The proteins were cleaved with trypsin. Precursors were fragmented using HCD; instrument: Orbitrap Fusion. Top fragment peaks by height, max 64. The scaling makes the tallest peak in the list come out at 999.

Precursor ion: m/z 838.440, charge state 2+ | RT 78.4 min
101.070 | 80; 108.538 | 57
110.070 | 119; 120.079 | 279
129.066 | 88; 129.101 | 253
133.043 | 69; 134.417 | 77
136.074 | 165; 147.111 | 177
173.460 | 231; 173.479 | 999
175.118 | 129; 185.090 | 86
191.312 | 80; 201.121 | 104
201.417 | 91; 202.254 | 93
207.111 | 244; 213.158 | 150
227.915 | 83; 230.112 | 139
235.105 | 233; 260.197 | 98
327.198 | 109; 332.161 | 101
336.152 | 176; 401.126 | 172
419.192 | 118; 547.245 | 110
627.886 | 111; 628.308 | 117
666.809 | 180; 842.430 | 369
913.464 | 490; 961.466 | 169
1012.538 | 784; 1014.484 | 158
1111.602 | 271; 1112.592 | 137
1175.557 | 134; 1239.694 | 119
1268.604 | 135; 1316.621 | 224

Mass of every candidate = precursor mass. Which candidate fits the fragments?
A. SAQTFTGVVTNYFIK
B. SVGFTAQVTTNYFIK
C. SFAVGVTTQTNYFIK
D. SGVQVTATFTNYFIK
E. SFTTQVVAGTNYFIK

Option E.

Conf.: very high, 99%
Identified fragments: {"1012.538": "y9", "913.464": "y8", "842.430": "y7", "120.079": "imm F", "1111.602": "y10", "129.101": "y1-H2O", "207.111": "a2", "235.105": "b2", "147.111": "y1", "336.152": "b3", "136.074": "imm Y", "230.112": "int. TQ", "419.192": "b4-H2O", "547.245": "b5-H2O", "327.198": "int. QVV", "260.197": "y2", "129.066": "int. AG", "101.070": "imm Q"}